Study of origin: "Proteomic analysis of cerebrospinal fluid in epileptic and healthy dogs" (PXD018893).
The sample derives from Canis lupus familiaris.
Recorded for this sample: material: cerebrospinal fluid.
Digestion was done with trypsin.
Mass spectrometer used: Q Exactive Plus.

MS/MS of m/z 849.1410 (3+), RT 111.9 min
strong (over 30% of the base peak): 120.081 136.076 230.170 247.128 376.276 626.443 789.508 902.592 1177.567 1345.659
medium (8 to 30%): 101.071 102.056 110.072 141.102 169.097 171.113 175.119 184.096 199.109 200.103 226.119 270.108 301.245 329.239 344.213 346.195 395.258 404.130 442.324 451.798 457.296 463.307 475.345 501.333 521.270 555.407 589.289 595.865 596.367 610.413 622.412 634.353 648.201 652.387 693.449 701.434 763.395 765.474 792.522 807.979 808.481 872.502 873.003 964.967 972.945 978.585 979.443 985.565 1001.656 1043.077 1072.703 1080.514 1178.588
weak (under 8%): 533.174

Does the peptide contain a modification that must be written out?
Yes, it is modified: a TMT 6/10/11-plex tag on the N-terminus.

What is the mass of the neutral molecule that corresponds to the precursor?
In daltons, 2544.401, from (m/z − 1.00728) × 3.

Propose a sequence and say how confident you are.
  (tmt)-VLLAYLVAQPAPTSEELTSASR (99%)

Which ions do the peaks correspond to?
y1 175.12, y5 521.27, y6 634.35, y7 763.40, y10 1080.51, y11 1177.57, y11++ 589.29, y13 1345.66, b1 329.24, b2 442.32, b3 555.41, b4 626.44, b5 789.51, b6 902.59, b7 1001.66, b8 1072.70, a1 301.25, internal PA-CO 141.10, internal PA 169.10, internal VA 171.11, internal PT 199.11, internal AQ 200.10, internal QP 226.12, Q immonium 101.07, E immonium 102.06, Y immonium 136.08, cleaved tag 230.17